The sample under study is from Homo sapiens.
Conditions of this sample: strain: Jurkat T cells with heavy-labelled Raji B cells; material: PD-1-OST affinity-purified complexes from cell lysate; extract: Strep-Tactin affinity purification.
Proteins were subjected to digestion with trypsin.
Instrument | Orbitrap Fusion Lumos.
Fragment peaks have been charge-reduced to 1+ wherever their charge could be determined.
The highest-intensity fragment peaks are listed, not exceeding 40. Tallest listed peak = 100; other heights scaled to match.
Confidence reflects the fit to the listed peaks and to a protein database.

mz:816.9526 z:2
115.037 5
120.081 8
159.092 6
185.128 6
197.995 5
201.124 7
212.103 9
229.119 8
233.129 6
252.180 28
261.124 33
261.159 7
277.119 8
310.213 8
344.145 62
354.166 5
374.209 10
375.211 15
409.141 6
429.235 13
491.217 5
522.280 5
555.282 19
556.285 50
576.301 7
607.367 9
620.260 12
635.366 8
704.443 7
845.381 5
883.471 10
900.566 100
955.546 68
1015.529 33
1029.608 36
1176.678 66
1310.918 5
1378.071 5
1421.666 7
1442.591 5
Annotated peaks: 120.081 (imm(F)); 201.124 (a2); 229.119 (b2); 252.180 (y2); 261.159 (IF internal); 277.119 (FE internal); 310.213 (PVL internal); 344.145 (b3); 491.217 (DDIF internal); 704.443 (y6); 900.566 (y8); 1029.608 (y9); 1176.678 (y10)
Top candidate: LDDIFEPVLIPEPK[Label:13C(6)15N(2)]
Conf.: 99%
Modified residues: a heavy SILAC label on K14
Molecular formula: C71[13C]6H121N13[15N]2O23
Error: +0.3 ppm
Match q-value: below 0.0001
Observed mass: 1631.891 Da
Order not shown by the fragments: L1-D2, P7-V8, L9-E12, P13-K14